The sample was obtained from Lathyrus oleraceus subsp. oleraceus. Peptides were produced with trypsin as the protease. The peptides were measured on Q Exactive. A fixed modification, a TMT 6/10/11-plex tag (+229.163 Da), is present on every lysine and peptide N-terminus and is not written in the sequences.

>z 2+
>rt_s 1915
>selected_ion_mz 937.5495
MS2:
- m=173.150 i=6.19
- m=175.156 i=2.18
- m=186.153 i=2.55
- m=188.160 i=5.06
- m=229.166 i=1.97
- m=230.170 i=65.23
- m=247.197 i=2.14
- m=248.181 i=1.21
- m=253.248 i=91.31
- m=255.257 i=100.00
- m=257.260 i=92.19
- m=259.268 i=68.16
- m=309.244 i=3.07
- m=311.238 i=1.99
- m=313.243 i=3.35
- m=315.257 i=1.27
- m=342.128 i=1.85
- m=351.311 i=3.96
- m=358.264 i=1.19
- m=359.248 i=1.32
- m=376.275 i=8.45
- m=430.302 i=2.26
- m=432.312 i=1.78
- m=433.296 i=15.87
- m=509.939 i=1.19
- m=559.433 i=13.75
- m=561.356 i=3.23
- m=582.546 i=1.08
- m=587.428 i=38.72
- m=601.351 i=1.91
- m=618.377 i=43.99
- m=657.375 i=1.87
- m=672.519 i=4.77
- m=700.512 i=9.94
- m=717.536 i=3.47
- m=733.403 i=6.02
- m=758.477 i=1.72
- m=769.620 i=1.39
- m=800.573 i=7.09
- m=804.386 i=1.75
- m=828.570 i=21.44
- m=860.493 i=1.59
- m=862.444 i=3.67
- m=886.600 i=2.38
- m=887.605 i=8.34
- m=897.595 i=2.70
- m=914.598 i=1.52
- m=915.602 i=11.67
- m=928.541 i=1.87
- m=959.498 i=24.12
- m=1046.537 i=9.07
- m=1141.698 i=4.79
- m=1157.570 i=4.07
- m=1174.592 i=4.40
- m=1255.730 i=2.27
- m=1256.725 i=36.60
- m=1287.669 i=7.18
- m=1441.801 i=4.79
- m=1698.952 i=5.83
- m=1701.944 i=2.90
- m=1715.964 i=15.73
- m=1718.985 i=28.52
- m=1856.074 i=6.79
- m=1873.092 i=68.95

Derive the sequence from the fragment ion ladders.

A neutral mass of 1873.084 Da follows from the precursor at m/z 937.5495 with charge 2+.

Starting from water plus a proton (19.018), the y series reads from the C-terminus:
y1 376.275: +357.257 = K(+229.16)
y2 433.296: +57.021 = G
y3 561.356: +128.060 = Q
y4 618.377: +57.021 = G
y5 733.403: +115.026 = D
y6 862.444: +129.041 = E
y7 959.498: +97.054 = P
y8 1046.537: +87.039 = S
y9 1174.592: +128.055 = Q
y10 1287.669: +113.077 = L/I
MH+ exceeds the last y ion by 586.42, corresponding to K(+229.16) with the terminal +229.16

b fragments, read from the N-terminus, starting with one proton (1.007):
b1 587.428: +586.421 = K(+229.16) with the terminal +229.16
b2 700.512: +113.084 = L/I
b3 828.570: +128.058 = Q
b4 915.602: +87.032 = S
b6 1141.698: +226.096 = a gap (could be E + P, in either order)
b7 1256.725: +115.027 = D
b9 1441.801: +185.076 = a gap (could be A + N, or G + Q, in either order)
Step from the final b ion to the whole peptide (MH+ - H2O): 414.28 = a gap (could be G + K(+229.16), in either order)

The peptide in the match is KLQSPEDGQGK, at 1873.088 Da by calculation. The mass differences alone cannot distinguish L from I.

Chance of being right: 0.99
Annotated peaks:
cleaved tag: 230.17
internal PED: 342.13
y1-H2O: 358.26
y1-NH3: 359.25
y1: 376.28
y2: 433.30
a1: 559.43
y3: 561.36
b1: 587.43
y4-NH3: 601.35
y4: 618.38
b8²⁺: 657.38
a2: 672.52
b2: 700.51
y5: 733.40
a3: 800.57
b3: 828.57
y6: 862.44
a4: 887.61
b4-H2O: 897.60
b4: 915.60
precursor-H2O²⁺: 928.54
y7: 959.50
y8: 1046.54
b6: 1141.70
y9-NH3: 1157.57
y9: 1174.59
b7: 1256.73
y10: 1287.67
b9: 1441.80